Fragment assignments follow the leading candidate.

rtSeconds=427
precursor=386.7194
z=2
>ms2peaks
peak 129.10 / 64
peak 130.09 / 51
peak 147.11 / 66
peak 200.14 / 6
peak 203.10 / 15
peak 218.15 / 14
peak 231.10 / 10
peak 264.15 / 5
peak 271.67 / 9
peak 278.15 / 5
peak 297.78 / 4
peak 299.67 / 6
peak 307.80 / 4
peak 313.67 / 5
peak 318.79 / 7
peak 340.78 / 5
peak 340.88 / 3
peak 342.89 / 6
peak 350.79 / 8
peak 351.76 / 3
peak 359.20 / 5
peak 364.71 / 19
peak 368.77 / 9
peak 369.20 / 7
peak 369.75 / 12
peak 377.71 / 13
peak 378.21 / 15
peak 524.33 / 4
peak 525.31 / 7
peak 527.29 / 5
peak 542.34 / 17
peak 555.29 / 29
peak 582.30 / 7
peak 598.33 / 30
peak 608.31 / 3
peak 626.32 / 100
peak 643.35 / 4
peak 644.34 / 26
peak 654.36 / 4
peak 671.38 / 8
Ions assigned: 129.10 y1-H2O, 130.09 y1-NH3, 147.11 y1, 200.14 y2-H2O, 203.10 a2, 218.15 y2, 231.10 b2, 271.67 y5²⁺, 278.15 b5²⁺, 313.67 b6²⁺, 359.20 a3, 377.71 parent-H2O²⁺, 378.21 parent-NH3²⁺, 525.31 y5-NH3, 527.29 a5, 542.34 y5, 555.29 b5, 598.33 a6, 608.31 b6-H2O, 626.32 b6, 654.36 y6-NH3, 671.38 y6
Ranked matches:
- TERPAAK [0.90]
Precursor error: +0.4 ppm | Cleavages seen: 4 of 6 | Precursor neutral mass: 771.424 Da

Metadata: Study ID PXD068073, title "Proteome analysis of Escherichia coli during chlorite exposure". Sample organism: Escherichia coli. Digestion protease: trypsin. Analysis was carried out on Orbitrap Astral.